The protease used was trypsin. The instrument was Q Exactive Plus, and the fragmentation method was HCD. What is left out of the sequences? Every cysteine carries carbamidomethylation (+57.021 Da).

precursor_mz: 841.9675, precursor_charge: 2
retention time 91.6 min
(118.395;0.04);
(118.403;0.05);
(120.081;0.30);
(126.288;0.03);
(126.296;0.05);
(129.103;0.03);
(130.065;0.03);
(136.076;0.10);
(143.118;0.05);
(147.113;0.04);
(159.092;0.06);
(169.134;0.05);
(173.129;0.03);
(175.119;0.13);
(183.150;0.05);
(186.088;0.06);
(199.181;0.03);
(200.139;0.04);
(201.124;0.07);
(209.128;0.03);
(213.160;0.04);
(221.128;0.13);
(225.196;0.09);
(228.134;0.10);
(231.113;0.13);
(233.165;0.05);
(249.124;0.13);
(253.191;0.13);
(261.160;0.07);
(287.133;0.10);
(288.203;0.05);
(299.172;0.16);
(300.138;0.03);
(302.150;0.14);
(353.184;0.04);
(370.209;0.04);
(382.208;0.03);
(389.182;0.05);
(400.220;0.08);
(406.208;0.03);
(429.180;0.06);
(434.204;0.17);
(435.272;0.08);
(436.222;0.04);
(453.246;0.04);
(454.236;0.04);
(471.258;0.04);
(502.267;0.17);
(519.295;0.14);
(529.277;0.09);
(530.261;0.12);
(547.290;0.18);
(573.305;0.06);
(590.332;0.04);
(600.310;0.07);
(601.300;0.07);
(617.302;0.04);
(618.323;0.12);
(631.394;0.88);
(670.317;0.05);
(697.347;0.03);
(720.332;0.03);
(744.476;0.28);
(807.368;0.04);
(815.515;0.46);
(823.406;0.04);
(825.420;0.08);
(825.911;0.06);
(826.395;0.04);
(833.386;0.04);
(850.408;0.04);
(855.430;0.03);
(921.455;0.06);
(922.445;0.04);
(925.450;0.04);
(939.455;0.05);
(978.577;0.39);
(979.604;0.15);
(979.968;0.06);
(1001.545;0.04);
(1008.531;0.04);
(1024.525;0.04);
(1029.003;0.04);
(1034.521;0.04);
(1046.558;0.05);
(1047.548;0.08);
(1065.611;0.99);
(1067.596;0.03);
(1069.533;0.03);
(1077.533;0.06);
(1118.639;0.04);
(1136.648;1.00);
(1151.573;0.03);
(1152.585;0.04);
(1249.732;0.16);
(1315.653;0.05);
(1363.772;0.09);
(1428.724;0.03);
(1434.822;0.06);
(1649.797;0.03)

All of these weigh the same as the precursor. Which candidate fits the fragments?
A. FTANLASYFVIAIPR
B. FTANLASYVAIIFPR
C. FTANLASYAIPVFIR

The answer is C.

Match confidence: firm, 99%
Marked peaks:
| m/z | ion |
|---|---|
| 175.119 | y1 |
| 288.203 | y2 |
| 435.272 | y3 |
| 631.394 | y5 |
| 744.476 | y6 |
| 815.515 | y7 |
| 978.577 | y8 |
| 1065.611 | y9 |
| 1136.648 | y10 |
| 1249.732 | y11 |
| 1363.772 | y12 |
| 1434.822 | y13 |
| 249.124 | b2 |
| 434.204 | b4 |
| 547.290 | b5 |
| 618.323 | b6 |
| 939.455 | b9 |
| 1118.639 | y10-H2O |
| 231.113 | b2-H2O |
| 302.150 | b3-H2O |
| 529.277 | b5-H2O |
| 530.261 | b5-NH3 |
| 600.310 | b6-H2O |
| 601.300 | b6-NH3 |
| 850.408 | b8-H2O |
| 921.455 | b9-H2O |
| 221.128 | a2 |
| 406.208 | a4 |
| 519.295 | a5 |
| 590.332 | a6 |
| 186.088 | int AN |
| 200.139 | int NL-CO |
| 228.134 | int NL |
| 233.165 | int FI-CO |
| 261.160 | int FI |
| 287.133 | int TAN |
| 299.172 | int ANL |
| 370.209 | int ANLA |
| 400.220 | int TANL |
| 120.081 | imm. F |
| 136.076 | imm. Y |